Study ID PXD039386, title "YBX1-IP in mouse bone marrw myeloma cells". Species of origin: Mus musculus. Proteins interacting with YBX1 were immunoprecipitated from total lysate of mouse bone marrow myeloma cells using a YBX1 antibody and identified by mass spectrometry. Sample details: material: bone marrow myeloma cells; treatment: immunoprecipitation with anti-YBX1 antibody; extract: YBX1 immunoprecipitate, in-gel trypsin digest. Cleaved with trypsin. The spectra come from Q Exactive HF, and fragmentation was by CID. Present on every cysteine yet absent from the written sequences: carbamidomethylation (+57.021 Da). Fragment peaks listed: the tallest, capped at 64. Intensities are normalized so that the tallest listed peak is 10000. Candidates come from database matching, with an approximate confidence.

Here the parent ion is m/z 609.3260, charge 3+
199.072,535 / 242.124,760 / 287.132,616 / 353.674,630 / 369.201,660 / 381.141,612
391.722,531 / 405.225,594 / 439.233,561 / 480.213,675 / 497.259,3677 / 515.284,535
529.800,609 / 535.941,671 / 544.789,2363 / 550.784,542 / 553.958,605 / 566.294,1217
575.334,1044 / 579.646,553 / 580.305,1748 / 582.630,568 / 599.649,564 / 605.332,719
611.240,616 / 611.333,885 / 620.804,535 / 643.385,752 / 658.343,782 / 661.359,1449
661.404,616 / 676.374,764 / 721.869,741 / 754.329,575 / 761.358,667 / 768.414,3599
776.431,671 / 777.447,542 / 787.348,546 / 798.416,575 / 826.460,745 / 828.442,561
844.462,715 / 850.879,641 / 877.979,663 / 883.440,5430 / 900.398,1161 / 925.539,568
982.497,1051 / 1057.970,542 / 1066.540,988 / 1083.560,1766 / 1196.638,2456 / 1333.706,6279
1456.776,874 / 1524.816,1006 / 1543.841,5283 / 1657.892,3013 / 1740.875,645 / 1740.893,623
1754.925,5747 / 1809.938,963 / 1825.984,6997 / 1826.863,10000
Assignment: APNPIHLTVDTGLQHGR
Conf.: secure, 99%
Runners-up: nothing close
Chemical formula: C79H128N26O24 | Error: -1.8 ppm | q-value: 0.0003 | Protein: Eukaryotic translation initiation factor 3 subunit F (Eif3f, Q9DCH4) | Residues: 198-214 | Peptide ends: one end was not made by the enzyme
Peaks accounted for: 369.201: y3+, 497.259: y4+, 515.284: y14+++, 580.305: b11++, 658.343: y12-H2O++, 661.404: int. PIHLTV, 768.414: y7+, 826.460: b8-H2O+, 844.462: b8+, 877.979: y16++, 883.440: y8+, 925.539: b9-H2O+, 982.497: y9+, 1066.540: y10-NH3+, 1083.560: y10+, 1196.638: y11+, 1333.706: y12+, 1543.841: y14+, 1657.892: y15+, 1754.925: y16+, 1825.984: precursor+